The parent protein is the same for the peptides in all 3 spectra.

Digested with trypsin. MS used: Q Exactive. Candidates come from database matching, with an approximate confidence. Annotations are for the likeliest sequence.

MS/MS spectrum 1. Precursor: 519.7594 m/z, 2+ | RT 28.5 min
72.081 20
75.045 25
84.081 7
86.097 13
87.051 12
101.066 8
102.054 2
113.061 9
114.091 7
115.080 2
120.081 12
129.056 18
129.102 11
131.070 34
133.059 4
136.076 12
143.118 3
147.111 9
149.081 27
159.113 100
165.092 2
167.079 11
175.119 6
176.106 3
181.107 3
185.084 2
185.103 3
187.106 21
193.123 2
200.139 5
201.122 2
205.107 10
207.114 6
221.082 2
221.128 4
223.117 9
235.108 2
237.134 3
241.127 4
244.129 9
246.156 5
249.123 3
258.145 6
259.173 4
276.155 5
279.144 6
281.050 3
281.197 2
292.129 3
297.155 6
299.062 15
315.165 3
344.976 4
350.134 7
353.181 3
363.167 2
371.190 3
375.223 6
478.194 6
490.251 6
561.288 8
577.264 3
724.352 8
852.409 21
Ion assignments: 147.111 y1 +K, 276.155 y2 +E, 375.223 y3 +V, 490.251 y4 +D, 561.288 y5 +A, 724.352 y6 +Y, 852.409 y8 +GA, 187.106 b2 +SV, 244.129 b3 +G, 315.165 b4 +A, 129.102 y1-H2O, 258.145 y2-H2O, 297.155 b4-H2O, 159.113 a2, 207.114 AY-CO internal, 235.108 AY internal, 292.129 GAY internal, 350.134 YAD internal, 363.167 GAYA internal, 72.081 imm. V, 84.081 imm. K-NH3, 102.054 imm. E, 136.076 imm. Y
Matches:
1. SVGAYADVEK, near certain, 99%

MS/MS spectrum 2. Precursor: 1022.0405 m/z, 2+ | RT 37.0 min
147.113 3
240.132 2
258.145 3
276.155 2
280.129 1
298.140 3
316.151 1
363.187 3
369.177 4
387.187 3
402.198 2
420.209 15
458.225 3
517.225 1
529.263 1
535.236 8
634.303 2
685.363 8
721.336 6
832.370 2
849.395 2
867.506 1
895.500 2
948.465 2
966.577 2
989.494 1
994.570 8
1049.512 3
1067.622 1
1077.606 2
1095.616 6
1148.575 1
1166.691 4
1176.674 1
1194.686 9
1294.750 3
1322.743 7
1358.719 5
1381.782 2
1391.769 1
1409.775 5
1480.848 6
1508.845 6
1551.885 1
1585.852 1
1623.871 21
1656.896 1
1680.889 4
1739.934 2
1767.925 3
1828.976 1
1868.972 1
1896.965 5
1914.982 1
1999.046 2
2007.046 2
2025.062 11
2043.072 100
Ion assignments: 147.113 y1 +K, 276.155 y2 +E, 363.187 y3 +S, 420.209 y4 +G, 535.236 y5 +D, 634.303 y6 +V, 721.336 y7 +S, 849.395 y8 +Q, 948.465 y9 +V, 1049.512 y10 +T, 1148.575 y11 +V, 1358.719 y13 +PL, 1585.852 y15 +AR, 1656.896 y16 +A, 1828.976 y18 +TA, 316.151 b3 +(ac)-ATT, 387.187 b4 +A, 458.225 b5 +A, 529.263 b6 +A, 685.363 b7 +R, 895.500 b9 +PL, 994.570 b10 +V, 1095.616 b11 +T, 1194.686 b12 +V, 1322.743 b13 +Q, 1409.775 b14 +S, 1508.845 b15 +V, 1623.871 b16 +D, 1680.889 b17 +G, 1767.925 b18 +S, 1896.965 b19 +E, 258.145 y2-H2O, 402.198 y4-H2O, 517.225 y5-H2O, 832.370 y8-NH3, 298.140 b3-H2O, 369.177 b4-H2O, 1077.606 b11-H2O, 1176.674 b12-H2O, 1391.769 b14-H2O, 867.506 a9, 966.577 a10, 1067.622 a11, 1166.691 a12, 1294.750 a13, 1381.782 a14, 1480.848 a15, 1739.934 a18, 1868.972 a19, 2043.072 precursor
Matches:
1. (ac)-ATTAAARPLVTVQSVDGSEK, near certain, 99%

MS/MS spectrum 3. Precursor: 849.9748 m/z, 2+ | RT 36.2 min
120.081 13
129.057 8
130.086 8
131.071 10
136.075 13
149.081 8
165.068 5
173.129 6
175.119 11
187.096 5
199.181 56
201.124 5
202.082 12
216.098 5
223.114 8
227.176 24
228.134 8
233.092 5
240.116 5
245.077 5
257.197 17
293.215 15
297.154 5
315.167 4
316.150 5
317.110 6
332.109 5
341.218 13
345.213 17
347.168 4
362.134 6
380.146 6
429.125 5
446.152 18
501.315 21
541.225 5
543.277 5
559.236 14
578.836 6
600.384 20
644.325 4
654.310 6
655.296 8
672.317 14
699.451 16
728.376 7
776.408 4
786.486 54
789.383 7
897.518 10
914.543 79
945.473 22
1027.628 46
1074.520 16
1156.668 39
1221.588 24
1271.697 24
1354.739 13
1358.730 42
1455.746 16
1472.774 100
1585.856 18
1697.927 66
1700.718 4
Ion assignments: 345.213 y3 +PTK, 501.315 y4 +R, 600.384 y5 +V, 699.451 y6 +V, 786.486 y7 +S, 914.543 y8 +Q, 1027.628 y9 +I, 1156.668 y10 +E, 578.836 y10++, 1271.697 y11 +D, 1358.730 y12 +S, 1472.774 y13 +N, 1585.856 y14 +I, 227.176 b2 +II, 341.218 b3 +N, 543.277 b5 +SD, 672.317 b6 +E, 1354.739 b12, 130.086 y1-NH3, 897.518 y8-NH3, 1455.746 y13-NH3, 728.376 y13-NH3++, 654.310 b6-H2O, 655.296 b6-NH3, 199.181 a2, 644.325 a6, 202.082 NS internal, 216.098 QS internal, 228.134 IN internal, 245.077 DE internal, 297.154 INS-H2O internal, 315.167 INS internal, 317.110 NSD internal, 332.109 SDE internal, 446.152 NSDE internal
Matches:
1. IINSDEIQSVVRPTK, near certain, 99%

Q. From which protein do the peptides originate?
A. Large ribosomal subunit protein uL4 C-terminal domain-containing protein (LOC112276035, A9RHY0, Physcomitrium patens).

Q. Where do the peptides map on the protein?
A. ATTAAARPLVTVQSVDGSEK (2-21), SVGAYADVEK (176-185), IINSDEIQSVVRPTK (296-310).

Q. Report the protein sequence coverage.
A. They cover 11% of the protein, 45 of its 404 residues.